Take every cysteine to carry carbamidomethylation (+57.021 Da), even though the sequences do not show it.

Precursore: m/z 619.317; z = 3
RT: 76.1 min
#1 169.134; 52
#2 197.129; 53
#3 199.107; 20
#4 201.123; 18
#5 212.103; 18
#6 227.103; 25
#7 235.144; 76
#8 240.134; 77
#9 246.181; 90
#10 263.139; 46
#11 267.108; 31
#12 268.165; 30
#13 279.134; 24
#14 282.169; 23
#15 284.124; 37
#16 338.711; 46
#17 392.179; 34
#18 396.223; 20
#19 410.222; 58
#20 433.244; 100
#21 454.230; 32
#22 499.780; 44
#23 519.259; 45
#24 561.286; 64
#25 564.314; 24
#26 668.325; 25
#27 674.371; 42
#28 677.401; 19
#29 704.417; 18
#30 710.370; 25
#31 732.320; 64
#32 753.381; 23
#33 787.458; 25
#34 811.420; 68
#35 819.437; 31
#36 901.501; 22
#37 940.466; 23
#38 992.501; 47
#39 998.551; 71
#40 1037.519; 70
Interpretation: HEKPVLDPETGEITYK, probability 90%
Chemical formula: C83H130N20O28
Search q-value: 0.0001
Protein match: Ribonucleoside-diphosphate reductase subunit alpha (nrdA, O66503)
Species: Aquifex aeolicus
Observed mass: 1854.929 Da
Order taken from the database: H1-E2, K3-L6, G11-K16
Peak annotations:
- b2, 267.108
- b7++, 410.222
- y9++, 519.259
- b6, 704.417
- y6, 710.370
- y7, 811.420
- b7, 819.437
- y8, 940.466
- y9, 1037.519

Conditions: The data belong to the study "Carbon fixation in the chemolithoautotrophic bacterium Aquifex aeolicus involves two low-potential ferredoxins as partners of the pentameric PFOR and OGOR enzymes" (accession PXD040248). Sample species: Aquifex aeolicus. Sample conditions: strain: VF5; material: cells; medium: SME mineral medium with thiosulfate under H2/CO2; time: late exponential phase; extract: total protein extract (5% SDS), S-Trap digestion. Cleaved with trypsin. Instrument and fragmentation method: Q Exactive, HCD.